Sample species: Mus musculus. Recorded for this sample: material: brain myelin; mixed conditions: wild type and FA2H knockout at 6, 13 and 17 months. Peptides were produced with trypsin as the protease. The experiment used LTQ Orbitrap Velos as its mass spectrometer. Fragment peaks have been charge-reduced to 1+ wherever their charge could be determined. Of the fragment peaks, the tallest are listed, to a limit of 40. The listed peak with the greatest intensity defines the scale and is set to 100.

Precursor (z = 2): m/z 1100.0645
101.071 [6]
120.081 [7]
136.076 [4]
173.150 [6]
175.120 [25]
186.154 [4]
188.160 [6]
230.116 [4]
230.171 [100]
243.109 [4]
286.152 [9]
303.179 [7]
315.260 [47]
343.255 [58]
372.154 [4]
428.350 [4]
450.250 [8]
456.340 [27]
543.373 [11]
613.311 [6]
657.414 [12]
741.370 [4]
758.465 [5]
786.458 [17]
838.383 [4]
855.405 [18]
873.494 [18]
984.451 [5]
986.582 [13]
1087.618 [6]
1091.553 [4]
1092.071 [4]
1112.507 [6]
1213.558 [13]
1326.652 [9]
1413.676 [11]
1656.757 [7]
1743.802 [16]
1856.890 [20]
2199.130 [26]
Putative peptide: (+229.16)-ILSNESLTQENQYFQR - high
Formula: C93[13C]4H152N25[15N]O32
Monoisotopic mass: 2198.1171 Da
Intensity explained: 96%
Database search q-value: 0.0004
From protein: Protein-arginine deiminase type-2 (Padi2, Q08642)
Measured neutral mass: 2198.114 Da
Peak assignments:
intact tag	230.171
b(1)	343.255
a(1)	315.260
b(2)	456.340
parent	2199.130
y(1)	175.120
y(15)	1856.890
y(6)	855.405
b(6)	873.494
b(5)	786.458
y(14)	1743.802
b(7)	986.582
y(9)	1213.558
b(4)	657.414
y(11)	1413.676
b(3)	543.373
y(10)	1326.652
y(2)-17	286.152
y(3)	450.250
y(2)	303.179
y(13)	1656.757
Imm-F	120.081
b(8)	1087.618
y(8)	1112.507
Imm-Q	101.071
y(4)	613.311
a(5)	758.465
y(7)	984.451
internal TQ	230.116
parent-17^2+	1091.553
internal QEN	372.154
internal NQ	243.109
y(6)-17	838.383
y(5)	741.370
Imm-Y	136.076
a(2)	428.350